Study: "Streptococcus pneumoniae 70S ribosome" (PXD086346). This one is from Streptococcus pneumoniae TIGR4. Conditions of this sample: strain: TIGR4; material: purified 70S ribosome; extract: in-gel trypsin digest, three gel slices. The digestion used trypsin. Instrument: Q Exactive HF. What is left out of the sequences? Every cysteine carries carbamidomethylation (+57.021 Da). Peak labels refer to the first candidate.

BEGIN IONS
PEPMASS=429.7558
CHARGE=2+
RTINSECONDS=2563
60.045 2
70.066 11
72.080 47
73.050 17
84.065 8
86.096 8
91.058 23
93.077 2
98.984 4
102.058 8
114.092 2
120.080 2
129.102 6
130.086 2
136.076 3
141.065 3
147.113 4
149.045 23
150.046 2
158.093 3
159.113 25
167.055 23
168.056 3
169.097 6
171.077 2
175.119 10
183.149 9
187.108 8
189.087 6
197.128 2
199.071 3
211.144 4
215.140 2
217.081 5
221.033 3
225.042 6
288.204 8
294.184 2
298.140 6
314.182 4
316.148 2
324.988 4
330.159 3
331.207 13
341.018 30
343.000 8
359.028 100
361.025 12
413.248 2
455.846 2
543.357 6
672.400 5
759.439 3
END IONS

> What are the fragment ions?
175.119 = y1 +R | 331.207 = y3 +GV | 543.357 = y5 +LV | 672.400 = y6 +E | 759.439 = y7 +S | 187.108 = b2 +VS | 316.148 = b3 +E | 158.093 = y1-NH3 | 314.182 = y3-NH3 | 413.248 = y4-NH3 | 169.097 = b2-H2O | 298.140 = b3-H2O | 159.113 = a2 | 60.045 = imm. S | 72.080 = imm. V | 86.096 = imm. L/I

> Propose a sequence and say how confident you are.
VSELVGVR (secure)

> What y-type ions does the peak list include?
y1, y3, y5, y6 and y7.